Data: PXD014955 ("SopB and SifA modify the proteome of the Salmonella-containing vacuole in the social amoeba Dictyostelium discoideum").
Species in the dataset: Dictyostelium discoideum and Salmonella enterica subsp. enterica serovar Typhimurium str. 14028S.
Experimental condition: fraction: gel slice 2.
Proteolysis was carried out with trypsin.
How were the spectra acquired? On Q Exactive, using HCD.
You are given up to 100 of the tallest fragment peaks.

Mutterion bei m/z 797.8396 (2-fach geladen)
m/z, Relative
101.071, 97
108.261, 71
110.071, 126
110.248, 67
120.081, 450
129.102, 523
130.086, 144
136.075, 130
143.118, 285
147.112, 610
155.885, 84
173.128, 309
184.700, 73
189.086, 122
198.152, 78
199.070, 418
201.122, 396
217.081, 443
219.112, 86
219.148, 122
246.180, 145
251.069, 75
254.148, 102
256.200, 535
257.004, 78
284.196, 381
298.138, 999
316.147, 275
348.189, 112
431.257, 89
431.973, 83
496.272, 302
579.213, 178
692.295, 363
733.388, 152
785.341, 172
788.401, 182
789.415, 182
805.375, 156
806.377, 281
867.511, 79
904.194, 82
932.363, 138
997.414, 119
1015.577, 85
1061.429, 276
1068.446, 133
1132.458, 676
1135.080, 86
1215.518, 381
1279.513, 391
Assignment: DTVFAEM[+15.9949]C[+57.0215]Q[+0.9840]SYVK
Probability: 0.99
Runners-up: nothing close
Formula: C68H103N15O25S2
Theoretical neutral mass: 1593.6691 Da
Intensity explained: 60%
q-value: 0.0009
Precursor neutral mass: 1593.665 Da
Order not fixed by the main ion series: D1-T2, C8-Q9, S10-Y11
Interpreted peaks: 120.081 = Imm-F; 129.102 = y1-H2O; 130.086 = y1-NH3; 136.075 = Imm-Y; 147.112 = y1; 173.128 = internal TV-CO; 189.086 = a2; 199.070 = b2-H2O; 201.122 = internal TV; 217.081 = b2; 219.112 = internal FA; 246.180 = y2; 298.138 = b3-H2O; 316.147 = b3; 348.189 = internal TVF; 496.272 = y4; 785.341 = y6; 932.363 = y7; 1061.429 = y8; 1132.458 = y9; 1279.513 = y10